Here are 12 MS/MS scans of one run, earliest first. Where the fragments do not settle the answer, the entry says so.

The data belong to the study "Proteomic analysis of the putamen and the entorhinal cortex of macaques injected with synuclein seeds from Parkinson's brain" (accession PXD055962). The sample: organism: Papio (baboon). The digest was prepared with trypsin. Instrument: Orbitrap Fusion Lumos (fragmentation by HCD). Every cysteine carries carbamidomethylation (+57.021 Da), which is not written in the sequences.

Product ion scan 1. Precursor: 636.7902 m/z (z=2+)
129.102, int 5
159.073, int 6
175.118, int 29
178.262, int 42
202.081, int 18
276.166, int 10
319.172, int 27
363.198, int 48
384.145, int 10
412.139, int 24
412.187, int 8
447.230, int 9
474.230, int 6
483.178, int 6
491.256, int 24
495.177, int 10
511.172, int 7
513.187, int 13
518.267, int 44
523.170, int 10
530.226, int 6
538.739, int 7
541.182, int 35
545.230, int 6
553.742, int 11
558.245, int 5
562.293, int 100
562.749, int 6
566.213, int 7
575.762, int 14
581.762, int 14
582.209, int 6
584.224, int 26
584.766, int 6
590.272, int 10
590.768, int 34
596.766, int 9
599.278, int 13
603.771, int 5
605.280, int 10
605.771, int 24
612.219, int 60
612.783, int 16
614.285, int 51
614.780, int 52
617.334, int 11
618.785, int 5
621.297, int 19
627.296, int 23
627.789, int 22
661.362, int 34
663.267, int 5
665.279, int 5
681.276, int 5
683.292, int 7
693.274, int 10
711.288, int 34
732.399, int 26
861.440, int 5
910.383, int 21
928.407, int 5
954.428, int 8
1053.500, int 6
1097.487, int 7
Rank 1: no reliable match
Measured neutral mass: 1271.566 Da

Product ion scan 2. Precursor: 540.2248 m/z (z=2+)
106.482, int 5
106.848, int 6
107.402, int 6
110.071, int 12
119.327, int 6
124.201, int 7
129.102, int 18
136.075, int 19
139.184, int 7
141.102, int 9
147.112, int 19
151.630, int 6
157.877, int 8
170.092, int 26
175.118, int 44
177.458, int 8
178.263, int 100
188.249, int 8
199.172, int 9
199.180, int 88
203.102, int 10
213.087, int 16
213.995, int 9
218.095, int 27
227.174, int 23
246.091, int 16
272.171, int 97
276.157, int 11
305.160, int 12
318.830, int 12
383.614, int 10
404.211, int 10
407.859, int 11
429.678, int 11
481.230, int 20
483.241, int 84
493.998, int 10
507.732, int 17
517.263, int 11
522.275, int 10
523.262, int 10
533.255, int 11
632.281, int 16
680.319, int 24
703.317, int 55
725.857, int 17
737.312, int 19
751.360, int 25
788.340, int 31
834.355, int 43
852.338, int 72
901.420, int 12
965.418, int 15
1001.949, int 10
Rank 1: unassigned
Measured neutral mass: 1078.435 Da

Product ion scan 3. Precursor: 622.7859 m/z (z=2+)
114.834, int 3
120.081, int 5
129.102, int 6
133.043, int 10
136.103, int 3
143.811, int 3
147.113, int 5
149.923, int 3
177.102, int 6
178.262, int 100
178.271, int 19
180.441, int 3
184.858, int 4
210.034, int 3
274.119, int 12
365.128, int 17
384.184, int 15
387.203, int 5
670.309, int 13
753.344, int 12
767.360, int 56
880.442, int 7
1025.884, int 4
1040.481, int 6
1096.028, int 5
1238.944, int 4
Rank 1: GFCLPPHCSR[Methyl] [35%]
Measured neutral mass: 1243.557 Da
Fragment assignments:
- immonium F, 120.08
- immonium C(cam), 133.04
- a2, 177.10
- b3, 365.13
- y6^2, 384.18
- y5, 670.31
- y6, 767.36
- y7, 880.44
- y8, 1040.48

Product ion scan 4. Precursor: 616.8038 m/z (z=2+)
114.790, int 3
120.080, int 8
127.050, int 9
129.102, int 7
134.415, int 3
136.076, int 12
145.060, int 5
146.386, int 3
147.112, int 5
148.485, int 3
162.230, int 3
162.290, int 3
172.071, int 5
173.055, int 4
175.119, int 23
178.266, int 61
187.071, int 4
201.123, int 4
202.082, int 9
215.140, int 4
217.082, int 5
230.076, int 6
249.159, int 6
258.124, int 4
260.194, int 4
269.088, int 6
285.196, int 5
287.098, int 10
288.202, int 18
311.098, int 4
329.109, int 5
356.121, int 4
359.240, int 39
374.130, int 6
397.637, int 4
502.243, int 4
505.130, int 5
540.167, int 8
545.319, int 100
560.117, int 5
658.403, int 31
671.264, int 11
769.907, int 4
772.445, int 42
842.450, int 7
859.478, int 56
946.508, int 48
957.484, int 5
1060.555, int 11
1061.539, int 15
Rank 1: GN[Deamidated]NSSNIWALR [50%] / GNN[Deamidated]SSNIWALR [45%]
Too few site-determining ions to place the modification firmly.
Measured neutral mass: 1231.593 Da
Fragment assignments (best match):
- a2, 145.06
- b2, 173.06
- y1, 175.12
- int(NS), 202.08
- int(N[Deamidated]N), 230.08
- int(WA), 258.12
- b3-H2O, 269.09
- b3, 287.10
- y2, 288.20
- b4-H2O, 356.12
- y3, 359.24
- b4, 374.13
- y4, 545.32
- y5, 658.40
- b7-NH3, 671.26
- y6, 772.45
- y7-NH3, 842.45
- y7, 859.48
- y8, 946.51
- y9, 1060.56

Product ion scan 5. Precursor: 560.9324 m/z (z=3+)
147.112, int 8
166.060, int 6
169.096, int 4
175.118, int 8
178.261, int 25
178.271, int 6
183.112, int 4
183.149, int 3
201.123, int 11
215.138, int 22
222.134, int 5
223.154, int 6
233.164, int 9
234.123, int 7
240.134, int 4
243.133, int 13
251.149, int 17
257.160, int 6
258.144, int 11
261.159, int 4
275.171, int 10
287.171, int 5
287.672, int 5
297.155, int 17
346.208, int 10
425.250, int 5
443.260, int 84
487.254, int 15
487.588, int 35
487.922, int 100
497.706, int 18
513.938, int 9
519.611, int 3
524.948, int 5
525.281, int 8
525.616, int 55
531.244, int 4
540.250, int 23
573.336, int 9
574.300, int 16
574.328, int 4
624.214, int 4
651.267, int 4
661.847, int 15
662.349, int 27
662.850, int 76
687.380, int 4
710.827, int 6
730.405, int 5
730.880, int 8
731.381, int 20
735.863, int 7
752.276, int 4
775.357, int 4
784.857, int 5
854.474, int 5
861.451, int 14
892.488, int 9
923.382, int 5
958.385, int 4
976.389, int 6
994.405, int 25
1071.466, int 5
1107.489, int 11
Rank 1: LEQGQAIDDLMPAQK + an aluminium ion in place of three protons (+23.958 Da) (site open) [90%]
Measured neutral mass: 1679.775 Da
Fragment assignments:
- y1, 147.11
- y4^2, 222.13
- y2-H2O, 257.16
- y2-NH3, 258.14
- y2, 275.17
- int(PAQ), 297.16
- y3, 346.21
- y4-H2O, 425.25
- y4, 443.26
- y5, 574.30
- b6, 651.27
- y6, 687.38
- b9-H2O, 976.39
- b9, 994.41
- b10, 1107.49

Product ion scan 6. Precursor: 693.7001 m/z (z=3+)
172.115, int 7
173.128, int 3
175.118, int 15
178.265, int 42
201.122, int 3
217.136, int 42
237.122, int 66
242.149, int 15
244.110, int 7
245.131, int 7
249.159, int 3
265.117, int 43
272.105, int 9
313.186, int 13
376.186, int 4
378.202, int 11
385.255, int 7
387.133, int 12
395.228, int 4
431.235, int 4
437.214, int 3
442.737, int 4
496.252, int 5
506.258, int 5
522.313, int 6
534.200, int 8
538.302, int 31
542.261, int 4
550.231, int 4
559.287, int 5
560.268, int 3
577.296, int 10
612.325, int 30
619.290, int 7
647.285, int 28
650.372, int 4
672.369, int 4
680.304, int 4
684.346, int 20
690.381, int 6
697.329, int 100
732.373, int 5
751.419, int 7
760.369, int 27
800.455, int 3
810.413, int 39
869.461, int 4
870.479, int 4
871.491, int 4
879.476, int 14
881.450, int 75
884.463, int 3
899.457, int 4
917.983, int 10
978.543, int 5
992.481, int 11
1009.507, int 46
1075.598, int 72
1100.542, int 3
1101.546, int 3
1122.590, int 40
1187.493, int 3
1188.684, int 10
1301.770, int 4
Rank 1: unknown
Measured neutral mass: 2078.078 Da

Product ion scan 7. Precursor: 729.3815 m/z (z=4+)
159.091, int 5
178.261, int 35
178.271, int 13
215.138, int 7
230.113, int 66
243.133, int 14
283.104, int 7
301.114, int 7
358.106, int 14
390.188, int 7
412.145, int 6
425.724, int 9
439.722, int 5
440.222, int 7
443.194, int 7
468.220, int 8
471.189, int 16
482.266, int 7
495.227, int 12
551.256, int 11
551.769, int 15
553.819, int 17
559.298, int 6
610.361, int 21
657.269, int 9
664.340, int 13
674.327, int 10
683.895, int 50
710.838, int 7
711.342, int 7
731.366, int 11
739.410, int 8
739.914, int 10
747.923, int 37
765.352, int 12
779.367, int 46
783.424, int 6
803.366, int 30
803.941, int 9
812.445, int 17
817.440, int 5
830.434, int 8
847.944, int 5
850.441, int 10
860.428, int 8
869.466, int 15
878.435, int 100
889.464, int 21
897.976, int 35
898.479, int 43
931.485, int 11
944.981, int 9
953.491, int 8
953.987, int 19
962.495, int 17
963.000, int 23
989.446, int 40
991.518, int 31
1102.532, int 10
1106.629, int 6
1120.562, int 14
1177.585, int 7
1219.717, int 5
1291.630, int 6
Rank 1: unassigned
Measured neutral mass: 2913.497 Da

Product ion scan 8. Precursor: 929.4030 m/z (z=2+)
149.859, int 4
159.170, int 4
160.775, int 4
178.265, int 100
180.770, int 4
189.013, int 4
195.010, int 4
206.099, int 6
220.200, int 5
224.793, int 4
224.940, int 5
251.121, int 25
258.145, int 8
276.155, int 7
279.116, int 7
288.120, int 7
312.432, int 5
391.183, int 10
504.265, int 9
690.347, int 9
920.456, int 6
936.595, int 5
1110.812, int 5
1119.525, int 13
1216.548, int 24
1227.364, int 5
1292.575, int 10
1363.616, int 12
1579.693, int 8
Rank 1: no reliable match
Measured neutral mass: 1856.791 Da

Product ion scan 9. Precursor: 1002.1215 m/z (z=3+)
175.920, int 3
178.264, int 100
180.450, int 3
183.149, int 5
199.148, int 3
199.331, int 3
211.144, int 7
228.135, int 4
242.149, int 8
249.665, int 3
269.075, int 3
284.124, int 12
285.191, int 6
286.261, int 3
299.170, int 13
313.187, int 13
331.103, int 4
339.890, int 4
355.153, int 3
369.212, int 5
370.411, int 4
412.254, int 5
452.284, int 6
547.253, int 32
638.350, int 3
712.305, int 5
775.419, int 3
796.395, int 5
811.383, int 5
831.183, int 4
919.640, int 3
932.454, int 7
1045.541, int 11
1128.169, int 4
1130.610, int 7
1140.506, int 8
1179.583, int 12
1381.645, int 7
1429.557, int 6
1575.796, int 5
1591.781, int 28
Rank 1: SHCLAE[Methyl]VENDEMPADLPSLAADYVESK [35%]
Measured neutral mass: 3003.343 Da
Fragment assignments:
- b6, 712.31
- b7, 811.38
- y11, 1179.58
- y25-H2O^2, 1381.65
- b12, 1429.56
- y15, 1575.80

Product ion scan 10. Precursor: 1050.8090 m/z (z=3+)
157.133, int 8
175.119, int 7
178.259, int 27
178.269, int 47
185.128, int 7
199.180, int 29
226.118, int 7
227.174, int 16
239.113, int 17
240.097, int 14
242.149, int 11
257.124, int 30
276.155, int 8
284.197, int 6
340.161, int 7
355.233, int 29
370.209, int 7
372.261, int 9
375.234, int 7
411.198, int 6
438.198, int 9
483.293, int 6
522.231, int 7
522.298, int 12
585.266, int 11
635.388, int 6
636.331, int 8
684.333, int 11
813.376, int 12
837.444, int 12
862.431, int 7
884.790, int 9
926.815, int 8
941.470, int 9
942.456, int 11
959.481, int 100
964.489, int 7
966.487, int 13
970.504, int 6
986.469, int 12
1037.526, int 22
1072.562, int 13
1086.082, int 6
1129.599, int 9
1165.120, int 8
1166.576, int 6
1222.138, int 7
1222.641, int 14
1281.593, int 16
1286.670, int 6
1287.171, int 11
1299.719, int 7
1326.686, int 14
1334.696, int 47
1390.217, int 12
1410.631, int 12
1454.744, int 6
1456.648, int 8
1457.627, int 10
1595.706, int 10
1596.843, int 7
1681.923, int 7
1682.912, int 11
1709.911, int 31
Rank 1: no peptide assigned
Measured neutral mass: 3149.405 Da

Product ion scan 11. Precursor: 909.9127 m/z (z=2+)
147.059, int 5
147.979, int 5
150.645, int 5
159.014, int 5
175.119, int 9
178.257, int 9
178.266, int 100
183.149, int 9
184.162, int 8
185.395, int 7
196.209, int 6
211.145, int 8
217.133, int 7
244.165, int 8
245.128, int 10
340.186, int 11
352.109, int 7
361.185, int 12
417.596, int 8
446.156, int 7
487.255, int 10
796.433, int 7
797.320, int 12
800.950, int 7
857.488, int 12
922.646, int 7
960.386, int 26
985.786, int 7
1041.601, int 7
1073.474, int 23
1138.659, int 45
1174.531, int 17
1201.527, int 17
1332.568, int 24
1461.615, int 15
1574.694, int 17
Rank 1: unknown
Measured neutral mass: 1817.811 Da

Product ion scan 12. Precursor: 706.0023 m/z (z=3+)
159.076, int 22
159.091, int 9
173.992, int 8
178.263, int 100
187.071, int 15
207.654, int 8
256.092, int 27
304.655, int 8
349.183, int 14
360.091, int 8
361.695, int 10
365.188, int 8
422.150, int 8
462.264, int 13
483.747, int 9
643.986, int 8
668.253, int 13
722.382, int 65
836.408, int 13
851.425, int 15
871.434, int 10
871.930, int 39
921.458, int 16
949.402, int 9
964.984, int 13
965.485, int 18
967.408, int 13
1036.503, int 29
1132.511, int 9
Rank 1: DASVAEAWLLGQEPYLSSR with an aluminium ion in place of three protons (+23.958 Da) (unlocalised) [40%]
Measured neutral mass: 2114.985 Da
Fragment assignments:
- a2, 159.08
- immonium W, 159.09
- b2, 187.07
- b3-H2O, 256.09
- y5-NH3^2, 304.66
- y3, 349.18
- y6^2, 361.70
- y4, 462.26
- y6, 722.38
- y7, 851.43
- b9-H2O, 949.40
- b9, 967.41
- y9, 1036.50